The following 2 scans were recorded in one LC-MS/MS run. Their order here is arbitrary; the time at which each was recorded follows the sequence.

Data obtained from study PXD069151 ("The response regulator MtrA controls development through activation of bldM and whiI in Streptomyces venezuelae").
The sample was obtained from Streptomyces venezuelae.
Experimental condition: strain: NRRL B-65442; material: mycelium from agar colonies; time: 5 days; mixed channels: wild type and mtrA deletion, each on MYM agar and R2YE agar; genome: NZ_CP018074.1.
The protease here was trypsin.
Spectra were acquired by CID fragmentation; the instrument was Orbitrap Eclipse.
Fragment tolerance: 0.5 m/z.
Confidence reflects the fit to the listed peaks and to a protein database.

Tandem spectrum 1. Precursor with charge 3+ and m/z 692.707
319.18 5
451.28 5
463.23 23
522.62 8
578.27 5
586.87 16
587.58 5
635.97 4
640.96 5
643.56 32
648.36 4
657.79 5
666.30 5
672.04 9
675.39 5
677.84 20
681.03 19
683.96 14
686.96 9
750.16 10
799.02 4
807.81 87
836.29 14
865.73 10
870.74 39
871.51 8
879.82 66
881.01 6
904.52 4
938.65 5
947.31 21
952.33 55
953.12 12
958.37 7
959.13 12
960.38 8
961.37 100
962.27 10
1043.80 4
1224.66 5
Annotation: 319.18 [y(2) +YH]; 463.23 [y(4) +GS]; 578.27 [y(5) +D]; 904.52 [y(8) +LVN]; 1043.80 [b(6)]; 522.62 [b(6)^2]; 586.87 [b(7)^2 +E]; 643.56 [b(8)^2 +L]; 750.16 [b(10)^2 +VN]; 807.81 [b(11)^2 +D]; 836.29 [b(12)^2 +G]; 879.82 [b(13)^2 +S]; 961.37 [b(14)^2 +Y]; 683.96 [b(9)-H2O^2]; 870.74 [b(13)-H2O^2]; 952.33 [b(14)-H2O^2]; 686.96 [prec-H2O^3]
Best hit: [TMTpro]-LREQLVELVNDGSYH
Estimated probability: 99%
Recorded at 78.1 min

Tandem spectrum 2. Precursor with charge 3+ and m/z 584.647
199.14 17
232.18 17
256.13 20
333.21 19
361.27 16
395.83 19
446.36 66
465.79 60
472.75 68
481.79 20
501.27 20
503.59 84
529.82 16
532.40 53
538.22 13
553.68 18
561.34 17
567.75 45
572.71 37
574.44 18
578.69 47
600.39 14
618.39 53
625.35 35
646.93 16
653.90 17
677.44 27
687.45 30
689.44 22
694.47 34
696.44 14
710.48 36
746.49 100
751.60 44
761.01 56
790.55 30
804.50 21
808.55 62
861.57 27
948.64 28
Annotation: 232.18 [y(2) +GR]; 361.27 [y(3) +E]; 561.34 [y(5) +TV]; 618.39 [y(6) +G]; 804.50 [y(7) +W]; 861.57 [y(8) +G]; 481.79 [y(9)^2 +T]; 538.22 [y(10)^2 +I]; 677.44 [b(4)]; 790.55 [b(5) +I]; 395.83 [b(5)^2]; 948.64 [b(7) +TG]; 567.75 [b(8)^2 +W]; 646.93 [b(10)^2 +GT]; 696.44 [b(11)^2 +V]; 761.01 [b(12)^2 +E]; 600.39 [y(6)-H2O]; 687.45 [b(11)-H2O^2]; 578.69 [prec-H2O^3]
Best hit: [TMTpro]-TDGVITGWGTVEGR
Estimated probability: 99%
Recorded at 68.8 min